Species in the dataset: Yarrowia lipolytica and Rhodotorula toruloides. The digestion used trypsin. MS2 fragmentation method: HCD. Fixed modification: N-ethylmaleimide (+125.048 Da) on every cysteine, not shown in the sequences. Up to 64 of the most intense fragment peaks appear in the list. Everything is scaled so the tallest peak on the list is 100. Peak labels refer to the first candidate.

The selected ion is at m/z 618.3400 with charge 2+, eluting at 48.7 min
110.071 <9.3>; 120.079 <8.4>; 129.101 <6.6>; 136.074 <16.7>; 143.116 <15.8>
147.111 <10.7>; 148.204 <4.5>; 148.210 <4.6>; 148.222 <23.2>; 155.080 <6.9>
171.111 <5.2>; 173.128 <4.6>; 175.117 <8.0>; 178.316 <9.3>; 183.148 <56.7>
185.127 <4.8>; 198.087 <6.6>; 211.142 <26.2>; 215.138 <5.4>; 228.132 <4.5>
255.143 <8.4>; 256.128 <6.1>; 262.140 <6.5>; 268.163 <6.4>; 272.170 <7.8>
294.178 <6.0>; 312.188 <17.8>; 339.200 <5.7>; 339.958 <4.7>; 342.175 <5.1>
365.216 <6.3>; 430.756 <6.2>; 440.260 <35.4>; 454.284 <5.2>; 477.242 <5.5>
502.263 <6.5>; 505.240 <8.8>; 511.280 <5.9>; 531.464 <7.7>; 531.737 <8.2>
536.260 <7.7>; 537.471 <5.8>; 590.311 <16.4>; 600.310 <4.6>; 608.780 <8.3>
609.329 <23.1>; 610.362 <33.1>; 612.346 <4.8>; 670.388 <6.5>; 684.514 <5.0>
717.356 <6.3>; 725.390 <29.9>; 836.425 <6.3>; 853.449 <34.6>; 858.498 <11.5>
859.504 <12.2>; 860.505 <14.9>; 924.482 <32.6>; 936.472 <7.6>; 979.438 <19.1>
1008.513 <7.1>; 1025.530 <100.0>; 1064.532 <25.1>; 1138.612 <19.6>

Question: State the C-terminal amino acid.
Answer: Residue: arginine (R).

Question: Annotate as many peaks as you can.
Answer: 175.117 y1, 272.170 y2, 440.260 y4, 610.362 y6, 725.390 y7, 853.449 y8, 924.482 y9, 1025.530 y10, 1138.612 y11, 211.142 b2, 312.188 b3, 511.280 b5, 255.143 y2-NH3, 836.425 y8-NH3, 1008.513 y10-NH3, 294.178 b3-H2O, 365.216 b4-H2O, 183.148 a2, 609.329 precursor-H2O 2+, 143.116 int GL-CO, 171.111 int GL, 215.138 int LT, 268.163 int GLP, 339.200 int GLPA

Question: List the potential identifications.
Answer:
  PLTAQDGLPAPR	firm

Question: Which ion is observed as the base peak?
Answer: For m/z 1025.530, the assignment is y10: the last 10 residues (TAQDGLPAPR), charge 1+.

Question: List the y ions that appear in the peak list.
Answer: y1, y2, y4, y6, y7, y8, y9, y10 and y11.

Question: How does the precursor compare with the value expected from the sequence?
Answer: Computed m/z 618.3408, giving -1.2 ppm error.